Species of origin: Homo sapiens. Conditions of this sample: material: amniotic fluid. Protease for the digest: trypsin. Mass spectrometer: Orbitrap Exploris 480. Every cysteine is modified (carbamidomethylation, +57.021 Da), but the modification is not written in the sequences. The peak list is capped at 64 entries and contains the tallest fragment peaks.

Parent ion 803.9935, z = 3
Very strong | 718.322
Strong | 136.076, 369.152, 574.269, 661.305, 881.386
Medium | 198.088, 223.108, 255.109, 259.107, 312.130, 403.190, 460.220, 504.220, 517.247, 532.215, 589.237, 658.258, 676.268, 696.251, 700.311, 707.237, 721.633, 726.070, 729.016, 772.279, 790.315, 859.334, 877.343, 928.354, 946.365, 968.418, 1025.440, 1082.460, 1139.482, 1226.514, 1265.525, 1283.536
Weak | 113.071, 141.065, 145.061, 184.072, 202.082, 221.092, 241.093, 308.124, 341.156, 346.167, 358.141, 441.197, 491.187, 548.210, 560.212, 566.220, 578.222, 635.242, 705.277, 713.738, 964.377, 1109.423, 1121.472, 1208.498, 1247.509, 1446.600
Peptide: (+26)-GGGGGGYGSGGSSYGSGGGSYGSGGGGGGGR
Estimated confidence: 85%
Runners-up: none in contention
Modifications: an acetaldehyde adduct on the N-terminus
Share of listed intensity explained: 83%
Bonds covered: 22 of 30
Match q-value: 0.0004
Source protein: Keratin, type II cytoskeletal 1 (KRT1, P04264)
Location: 519-549
Peak assignments: 517.247 [y7] | 574.269 [y8] | 661.305 [y9] | 718.322 [y10] | 881.386 [y11] | 441.197 [y11²⁺] | 968.418 [y12] | 1025.440 [y13] | 1082.460 [y14] | 1139.482 [y15] | 1226.514 [y16] | 1283.536 [y17] | 1446.600 [y18] | 141.065 [b2] | 198.088 [b3] | 255.109 [b4] | 312.130 [b5] | 369.152 [b6] | 532.215 [b7] | 589.237 [b8] | 676.268 [b9] | 790.315 [b11] | 877.343 [b12] | 964.377 [b13] | 700.311 [y10-H2O] | 504.220 [y13-H2O²⁺] | 1121.472 [y15-H2O] | 1208.498 [y16-H2O] | 1265.525 [y17-H2O] | 658.258 [b9-H2O] | 859.334 [b12-H2O] | 946.365 [b13-H2O] | 1109.423 [b14-H2O] | 113.071 [a2] | 341.156 [a6] | 145.061 [internal GS] | 184.072 [internal GSG-H2O] | 202.082 [internal GSG] | 221.092 [internal GY] | 308.124 [internal YGS] | 136.076 [imm Y]